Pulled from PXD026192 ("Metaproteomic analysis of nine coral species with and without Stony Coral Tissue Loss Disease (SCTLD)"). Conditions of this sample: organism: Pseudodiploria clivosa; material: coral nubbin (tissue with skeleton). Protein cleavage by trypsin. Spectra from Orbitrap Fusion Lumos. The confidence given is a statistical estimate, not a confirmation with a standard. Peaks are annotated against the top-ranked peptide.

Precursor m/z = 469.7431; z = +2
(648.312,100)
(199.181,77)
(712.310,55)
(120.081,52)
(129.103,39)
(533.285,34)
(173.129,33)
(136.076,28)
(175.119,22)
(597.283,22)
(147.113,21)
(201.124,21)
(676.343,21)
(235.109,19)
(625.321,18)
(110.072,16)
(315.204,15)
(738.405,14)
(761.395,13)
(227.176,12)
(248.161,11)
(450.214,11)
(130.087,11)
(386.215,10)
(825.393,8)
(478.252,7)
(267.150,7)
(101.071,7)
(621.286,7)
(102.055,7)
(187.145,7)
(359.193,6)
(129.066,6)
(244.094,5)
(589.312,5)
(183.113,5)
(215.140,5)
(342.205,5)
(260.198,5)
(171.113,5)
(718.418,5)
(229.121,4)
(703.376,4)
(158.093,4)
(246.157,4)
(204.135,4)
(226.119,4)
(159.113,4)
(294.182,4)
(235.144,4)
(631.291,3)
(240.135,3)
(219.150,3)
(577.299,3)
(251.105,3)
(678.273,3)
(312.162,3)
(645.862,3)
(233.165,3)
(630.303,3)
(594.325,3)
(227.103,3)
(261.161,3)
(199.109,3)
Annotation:
| m/z | ion |
|---|---|
| 175.119 | y1 +R |
| 246.157 | y2 +A |
| 450.214 | y4 +GM(ox) |
| 597.283 | y5 +F |
| 712.310 | y6 +D |
| 825.393 | y7 +I |
| 227.176 | b2 +LI |
| 342.205 | b3 +D |
| 158.093 | y1-NH3 |
| 386.215 | y4-CH4SO |
| 533.285 | y5-CH4SO |
| 648.312 | y6-CH4SO |
| 761.395 | y7-CH4SO |
| 199.181 | a2 |
| 120.081 | immonium F |
Rank 1: LIDFGM(ox)AR
How sure: firm
PTMs: oxidation on M6
Monoisotopic mass: 937.4691 Da
Observed mass: 937.472 Da